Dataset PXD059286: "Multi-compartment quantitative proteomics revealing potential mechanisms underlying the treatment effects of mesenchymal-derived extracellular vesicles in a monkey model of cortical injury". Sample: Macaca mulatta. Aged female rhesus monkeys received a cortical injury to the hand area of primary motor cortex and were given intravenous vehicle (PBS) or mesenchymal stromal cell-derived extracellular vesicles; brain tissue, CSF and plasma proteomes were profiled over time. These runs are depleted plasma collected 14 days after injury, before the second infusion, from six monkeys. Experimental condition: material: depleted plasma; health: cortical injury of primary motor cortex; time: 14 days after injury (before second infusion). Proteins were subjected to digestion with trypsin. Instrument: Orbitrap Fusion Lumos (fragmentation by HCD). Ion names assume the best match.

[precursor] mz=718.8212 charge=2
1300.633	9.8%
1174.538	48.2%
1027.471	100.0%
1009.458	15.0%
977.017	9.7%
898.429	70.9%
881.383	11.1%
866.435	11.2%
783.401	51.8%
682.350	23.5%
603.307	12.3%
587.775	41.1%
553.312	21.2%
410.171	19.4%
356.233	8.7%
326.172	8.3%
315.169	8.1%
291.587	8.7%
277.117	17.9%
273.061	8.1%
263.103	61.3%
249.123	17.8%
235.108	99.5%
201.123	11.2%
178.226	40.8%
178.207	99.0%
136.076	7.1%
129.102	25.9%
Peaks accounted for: y1-H2O = 129.102, imm(Y) = 136.076, a2 = 235.108, int FE-CO = 249.123, b2 = 263.103, int FE = 277.117, b3 = 410.171, y4 = 553.312, y9^2 = 587.775, y5 = 682.350, y6 = 783.401, y7 = 898.429, y8-H2O = 1009.458, y8 = 1027.471, y9 = 1174.538
Rank 1: DFFEDTESYRK, 99%
Modified residues: none; Theoretical neutral mass: 1435.6256 Da; Precursor mass error: +1.6 ppm; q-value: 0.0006; Neutral mass: 1435.628 Da